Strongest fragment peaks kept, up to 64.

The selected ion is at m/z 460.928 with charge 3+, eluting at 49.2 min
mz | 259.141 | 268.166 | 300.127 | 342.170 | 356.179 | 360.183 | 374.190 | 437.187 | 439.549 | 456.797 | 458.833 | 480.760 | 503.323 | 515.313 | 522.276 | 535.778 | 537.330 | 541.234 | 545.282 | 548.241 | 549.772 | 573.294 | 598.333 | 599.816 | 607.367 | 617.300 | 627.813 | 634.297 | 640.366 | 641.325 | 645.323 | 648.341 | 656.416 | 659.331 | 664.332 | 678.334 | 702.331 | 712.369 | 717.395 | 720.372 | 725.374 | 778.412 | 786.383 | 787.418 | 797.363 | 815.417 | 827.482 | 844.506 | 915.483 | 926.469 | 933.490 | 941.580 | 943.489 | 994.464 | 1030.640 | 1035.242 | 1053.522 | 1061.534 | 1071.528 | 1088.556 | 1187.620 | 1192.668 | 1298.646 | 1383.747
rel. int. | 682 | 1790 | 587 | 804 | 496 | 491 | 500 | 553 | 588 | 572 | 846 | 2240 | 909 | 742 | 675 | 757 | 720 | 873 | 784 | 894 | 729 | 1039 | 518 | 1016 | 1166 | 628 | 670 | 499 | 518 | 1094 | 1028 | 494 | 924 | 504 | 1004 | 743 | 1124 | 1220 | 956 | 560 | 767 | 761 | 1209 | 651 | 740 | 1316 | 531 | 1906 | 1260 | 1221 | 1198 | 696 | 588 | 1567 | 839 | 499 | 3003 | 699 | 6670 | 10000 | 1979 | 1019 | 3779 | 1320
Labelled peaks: y4 at 503.323 | y7 at 844.506 | y9^2 at 515.313 | y11^2 at 640.366 | y7-NH3 at 827.482 | b7-H2O^2 at 374.190
Putative peptide: TSYGKDLIKDLK
P(correct): 0.90
Other possibilities: none
Molecular formula: C62H105N15O20; Matched intensity: 7%; Cleavages seen: 4 of 11; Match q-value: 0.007; From protein: Annexin A7 (ANXA7, P20073); Residues: 229-240; Taxon: Homo sapiens

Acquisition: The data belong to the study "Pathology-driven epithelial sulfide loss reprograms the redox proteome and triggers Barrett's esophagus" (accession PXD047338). The sample was prepared from Homo sapiens. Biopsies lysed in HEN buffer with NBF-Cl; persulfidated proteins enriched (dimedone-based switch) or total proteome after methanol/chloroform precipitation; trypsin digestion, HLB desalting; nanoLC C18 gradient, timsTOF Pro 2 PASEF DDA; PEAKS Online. Sample details: material: esophageal biopsy. The sample was digested using trypsin. Spectra from timsTOF Pro 2.